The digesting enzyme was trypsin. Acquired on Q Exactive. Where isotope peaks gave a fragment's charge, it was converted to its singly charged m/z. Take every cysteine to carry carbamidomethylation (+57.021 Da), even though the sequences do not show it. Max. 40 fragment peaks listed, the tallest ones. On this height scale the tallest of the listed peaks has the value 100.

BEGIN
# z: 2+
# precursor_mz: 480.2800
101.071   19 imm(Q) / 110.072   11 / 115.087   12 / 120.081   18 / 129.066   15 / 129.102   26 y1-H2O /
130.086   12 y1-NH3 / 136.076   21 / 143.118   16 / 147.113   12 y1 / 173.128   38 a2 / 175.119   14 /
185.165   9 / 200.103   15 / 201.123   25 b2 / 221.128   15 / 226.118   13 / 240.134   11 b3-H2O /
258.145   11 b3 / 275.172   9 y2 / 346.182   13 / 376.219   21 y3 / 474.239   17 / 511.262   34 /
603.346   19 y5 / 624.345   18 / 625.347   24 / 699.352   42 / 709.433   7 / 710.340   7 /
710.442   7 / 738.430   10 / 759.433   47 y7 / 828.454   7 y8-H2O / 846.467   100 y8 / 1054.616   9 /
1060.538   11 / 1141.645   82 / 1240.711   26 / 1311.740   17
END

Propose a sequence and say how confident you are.
1) ISGVNLTQK	99%

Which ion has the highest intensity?
The signal at m/z 846.467 is annotated y8: the last 8 residues (SGVNLTQK), charge 1+.

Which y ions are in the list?
y1, y2, y3, y5, y7 and y8.

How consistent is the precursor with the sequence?
The calculated m/z is 480.2796, so the error is +0.7 ppm.

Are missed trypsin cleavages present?
Zero.